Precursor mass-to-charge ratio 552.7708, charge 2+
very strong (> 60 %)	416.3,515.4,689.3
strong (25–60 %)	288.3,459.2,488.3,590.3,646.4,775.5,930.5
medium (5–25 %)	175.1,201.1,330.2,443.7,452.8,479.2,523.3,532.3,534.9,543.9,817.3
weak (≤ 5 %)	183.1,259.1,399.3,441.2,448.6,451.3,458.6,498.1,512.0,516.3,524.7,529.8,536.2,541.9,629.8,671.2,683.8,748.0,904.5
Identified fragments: 689.3 (b6), 416.3 (y3), 515.4 (y4), 930.5 (b8), 646.4 (y5), 459.2 (b4), 590.3 (b5), 775.5 (y6), 288.3 (y2), 488.3 (y8^2), 330.2 (b3), 543.9 (p-H2O^2), 175.1 (y1), 817.3 (b7), 479.2 (y8-H2O^2), 452.8 (y7^2), 201.1 (b2), 441.2 (b4-H2O), 516.3 (y4 iso1), 183.1 (b2-H2O), 904.5 (y7), 399.3 (y3-NH3)
Interpretation: [Acetyl]-SAEEMVQIR
Match probability: 99%
Other candidates: nothing close
Theoretical neutral mass: 1103.5281 Da
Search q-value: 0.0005
From protein: Kelch-like protein 42 (KLHL42, Q9P2K6)
Taxon: Homo sapiens
Residues the ladder does not order: none

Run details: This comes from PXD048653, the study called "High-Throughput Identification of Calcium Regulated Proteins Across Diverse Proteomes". The analysed material came from Homo sapiens. The sample: strain: HEK293T; material: cell lysate, soluble fraction after heating; treatment: thermal gradient 42-62 °C (PISA); fraction: 2. Proteolysis: trypsin. The measurements used Orbitrap Eclipse as the mass spectrometer and CID for fragmentation. Fragments were measured at unit resolution, so match them within 0.5 m/z.